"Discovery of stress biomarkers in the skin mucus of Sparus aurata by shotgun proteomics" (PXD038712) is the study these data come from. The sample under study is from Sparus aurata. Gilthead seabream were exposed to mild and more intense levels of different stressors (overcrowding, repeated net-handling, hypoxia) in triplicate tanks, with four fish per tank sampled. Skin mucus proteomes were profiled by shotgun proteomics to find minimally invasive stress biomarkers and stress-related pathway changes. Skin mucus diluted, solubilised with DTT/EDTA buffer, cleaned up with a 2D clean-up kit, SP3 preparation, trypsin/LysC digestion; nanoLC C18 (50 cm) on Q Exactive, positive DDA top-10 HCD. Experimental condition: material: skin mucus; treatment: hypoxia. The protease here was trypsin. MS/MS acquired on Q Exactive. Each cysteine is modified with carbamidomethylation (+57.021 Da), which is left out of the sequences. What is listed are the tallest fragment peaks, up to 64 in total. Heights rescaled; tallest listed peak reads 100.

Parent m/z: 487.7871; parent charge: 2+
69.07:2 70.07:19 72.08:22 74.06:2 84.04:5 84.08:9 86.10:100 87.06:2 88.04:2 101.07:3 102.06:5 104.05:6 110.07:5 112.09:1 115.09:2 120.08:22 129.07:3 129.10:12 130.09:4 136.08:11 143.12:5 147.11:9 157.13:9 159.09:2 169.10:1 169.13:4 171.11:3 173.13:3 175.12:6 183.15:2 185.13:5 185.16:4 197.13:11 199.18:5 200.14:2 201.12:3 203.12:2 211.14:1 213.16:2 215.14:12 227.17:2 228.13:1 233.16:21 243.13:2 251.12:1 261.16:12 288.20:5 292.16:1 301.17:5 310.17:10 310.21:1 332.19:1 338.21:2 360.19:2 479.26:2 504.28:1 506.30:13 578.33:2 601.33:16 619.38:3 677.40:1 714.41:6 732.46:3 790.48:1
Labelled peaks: 70.07 [imm. P]; 84.04 [imm. E-H2O]; 86.10 [imm. L/I]; 102.06 [imm. E]; 112.09 [imm. R-NH3]; 120.08 [imm. F]; 175.12 [y1]; 183.15 [internal IP-CO]; 199.18 [internal II-CO]; 211.14 [internal IP]; 215.14 [internal EI-CO]; 227.17 [internal II]; 233.16 [a2]; 243.13 [internal EI]; 261.16 [b2]; 288.20 [y2]; 292.16 [y5-H2O++]; 301.17 [y5++]; 504.28 [y4]; 601.33 [y5]; 714.41 [y6]
Sequence: FIIPSEIR (highly likely)
Modifications: none
Calculated monoisotopic mass: 973.5597 Da
Error: -0.0 ppm
Cleavages seen: 5 of 7
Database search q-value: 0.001
Source protein: Actin-related protein 10 (ACTR10, A0A671YPC3)
Protein positions: 37-44
Organism: Sparus aurata
Measured neutral mass: 973.560 Da
Stretches of unproven order: F1-I2, S5-E6